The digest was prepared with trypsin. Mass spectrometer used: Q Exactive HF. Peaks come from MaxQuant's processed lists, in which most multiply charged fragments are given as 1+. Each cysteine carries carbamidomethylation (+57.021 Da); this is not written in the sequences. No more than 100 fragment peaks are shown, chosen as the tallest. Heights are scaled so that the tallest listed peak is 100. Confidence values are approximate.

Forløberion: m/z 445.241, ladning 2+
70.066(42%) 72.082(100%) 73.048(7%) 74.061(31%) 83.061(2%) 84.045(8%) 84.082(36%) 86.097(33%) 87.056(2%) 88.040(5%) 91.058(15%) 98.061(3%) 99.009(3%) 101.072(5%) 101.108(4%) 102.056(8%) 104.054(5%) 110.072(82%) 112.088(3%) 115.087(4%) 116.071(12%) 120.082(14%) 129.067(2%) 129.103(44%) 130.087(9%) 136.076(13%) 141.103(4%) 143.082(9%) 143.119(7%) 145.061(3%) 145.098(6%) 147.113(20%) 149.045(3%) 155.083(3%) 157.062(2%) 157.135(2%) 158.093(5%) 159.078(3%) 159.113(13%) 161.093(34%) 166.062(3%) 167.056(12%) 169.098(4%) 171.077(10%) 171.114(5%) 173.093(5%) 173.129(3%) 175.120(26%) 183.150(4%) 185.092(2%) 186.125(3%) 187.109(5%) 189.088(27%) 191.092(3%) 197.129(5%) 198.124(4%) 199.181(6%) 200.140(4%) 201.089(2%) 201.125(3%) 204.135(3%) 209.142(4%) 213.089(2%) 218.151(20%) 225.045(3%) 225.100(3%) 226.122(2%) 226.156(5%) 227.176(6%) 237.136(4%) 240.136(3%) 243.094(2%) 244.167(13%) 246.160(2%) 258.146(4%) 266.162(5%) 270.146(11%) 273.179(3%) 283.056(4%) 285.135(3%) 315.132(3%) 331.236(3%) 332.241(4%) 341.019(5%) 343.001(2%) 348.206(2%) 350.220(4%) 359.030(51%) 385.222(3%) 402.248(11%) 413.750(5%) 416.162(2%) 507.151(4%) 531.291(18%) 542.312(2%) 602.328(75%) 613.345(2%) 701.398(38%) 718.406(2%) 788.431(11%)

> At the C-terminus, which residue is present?
That is arginine (R).

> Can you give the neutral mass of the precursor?
Applying (m/z − 1.00728) × 2 yields 888.467 Da.

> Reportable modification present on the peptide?
No, none to report.

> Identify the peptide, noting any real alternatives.
1. TSVAENLR - very high

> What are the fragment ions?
{"imm. V": 72.082, "y5": 602.328, "y6": 701.398, "a2": 161.093, "imm. L/I": 86.097, "a1": 74.061, "b2": 189.088, "y1": 175.120, "y4": 531.291, "b3-H2O": 270.146, "y3": 402.248, "y7": 788.431, "b2-H2O": 171.077, "imm. E-H2O": 84.045, "imm. E": 102.056, "y1-NH3": 158.093, "internal-SVA": 258.146, "y3-NH3": 385.222, "imm. R-NH3": 112.088, "internal-AEN": 315.132, "internal-SVA-H2O": 240.136, "imm. N": 87.056}

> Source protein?
Dipeptide transport system permease protein DppB (dppB5, A0ABY3YZD7), residues 195 to 202.

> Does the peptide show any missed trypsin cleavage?
Missed cleavages: none.